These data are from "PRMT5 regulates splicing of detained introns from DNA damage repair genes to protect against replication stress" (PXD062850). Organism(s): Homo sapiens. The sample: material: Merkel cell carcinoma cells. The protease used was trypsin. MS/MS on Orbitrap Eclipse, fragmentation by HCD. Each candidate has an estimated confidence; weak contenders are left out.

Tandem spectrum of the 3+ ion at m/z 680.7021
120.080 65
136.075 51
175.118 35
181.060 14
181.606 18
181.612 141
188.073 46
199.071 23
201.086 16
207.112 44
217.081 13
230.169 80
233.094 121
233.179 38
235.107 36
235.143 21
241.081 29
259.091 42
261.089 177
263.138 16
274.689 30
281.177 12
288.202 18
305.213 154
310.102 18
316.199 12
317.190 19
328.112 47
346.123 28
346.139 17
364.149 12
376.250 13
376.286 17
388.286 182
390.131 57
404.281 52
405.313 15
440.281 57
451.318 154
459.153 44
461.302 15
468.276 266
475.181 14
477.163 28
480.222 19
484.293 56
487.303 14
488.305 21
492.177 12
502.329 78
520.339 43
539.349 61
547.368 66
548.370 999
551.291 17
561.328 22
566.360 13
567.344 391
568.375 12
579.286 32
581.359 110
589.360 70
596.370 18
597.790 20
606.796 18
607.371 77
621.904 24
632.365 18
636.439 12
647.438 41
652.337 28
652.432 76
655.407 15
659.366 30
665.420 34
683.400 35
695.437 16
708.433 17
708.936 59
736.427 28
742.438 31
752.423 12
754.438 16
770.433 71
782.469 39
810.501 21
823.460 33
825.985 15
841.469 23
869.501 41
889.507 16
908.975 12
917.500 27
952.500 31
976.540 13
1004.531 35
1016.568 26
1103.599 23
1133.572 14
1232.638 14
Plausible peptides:
1. MEESFSSK[+304.2071]YVPK[+304.2071] (0.99)
Chemical formula: C80[13C]14H148N16[15N]4O27S | Theoretical neutral mass: 2039.0895 Da | Precursor error: -2.4 ppm | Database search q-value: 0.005 | Protein: Lamina-associated polypeptide 2, isoforms beta/gamma (TMPO, P42167) | Residues: 382-393 | Protein's organism: Homo sapiens | Neutral mass: 2039.084 Da
Fragment ions:
  548.370 y2
  261.089 b2
  451.318 y1
  305.213 whole tag
  233.094 a2
  607.371 internal SSK[+304.2071]
  770.433 internal SSK[+304.2071]Y
  589.360 internal SSK[+304.2071]-18
  120.080 imm(F)
  708.936 y7^2
  390.131 b3
  136.075 imm(Y)
  328.112 internal EES-18
  459.153 b4-18
  647.438 y3
  782.469 y8^2
  683.400 internal SK[+304.2071]Y
  665.420 y6^2
  274.689 y2^2
  477.163 b4
  346.123 internal EES
  621.904 y5^2
  810.501 y4
  606.796 b8-18^2
  346.139 internal ESF-18
  695.437 internal K[+304.2071]YV
  754.438 internal FSSK[+304.2071]
  825.985 y9^2
  364.149 internal ESF